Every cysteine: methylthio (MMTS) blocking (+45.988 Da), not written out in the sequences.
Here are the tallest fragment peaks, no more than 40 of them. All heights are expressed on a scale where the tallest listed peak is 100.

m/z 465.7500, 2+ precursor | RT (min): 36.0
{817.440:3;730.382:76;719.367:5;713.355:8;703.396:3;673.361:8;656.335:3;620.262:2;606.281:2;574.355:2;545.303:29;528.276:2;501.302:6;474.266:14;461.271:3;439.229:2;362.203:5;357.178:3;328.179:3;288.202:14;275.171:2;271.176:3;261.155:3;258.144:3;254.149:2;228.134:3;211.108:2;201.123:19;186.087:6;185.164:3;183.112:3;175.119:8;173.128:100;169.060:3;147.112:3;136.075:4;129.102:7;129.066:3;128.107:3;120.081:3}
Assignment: SLGQAGEIR, 90%
Modifications: none
Precursor error: -8.2 ppm
Matched intensity: 82%
Backbone bonds with an ion: 6 of 8
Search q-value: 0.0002
Protein match: RAP domain-containing protein (AXG93_2415s1150, A0A176VXB7)
Residues: 282-290
Fragment matches:
m/z 175.119: y_1 +R
m/z 288.202: y_2 +I
m/z 474.266: y_4 +GE
m/z 545.303: y_5 +A
m/z 673.361: y_6 +Q
m/z 730.382: y_7 +G
m/z 201.123: b_2 +SL
m/z 258.144: b_3 +G
m/z 271.176: y_2-NH3
m/z 528.276: y_5-NH3
m/z 656.335: y_6-NH3
m/z 328.179: y_6-H2O++
m/z 713.355: y_7-NH3
m/z 357.178: y_7-NH3++
m/z 183.112: b_2-H2O
m/z 439.229: b_5-H2O
m/z 173.128: a_2
m/z 129.066: internal AG
m/z 186.087: internal GQ

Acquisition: The specimen is from Marchantia polymorpha. For digestion, trypsin was used. Instrument used: Orbitrap Exploris 480. Fragmentation used: HCD.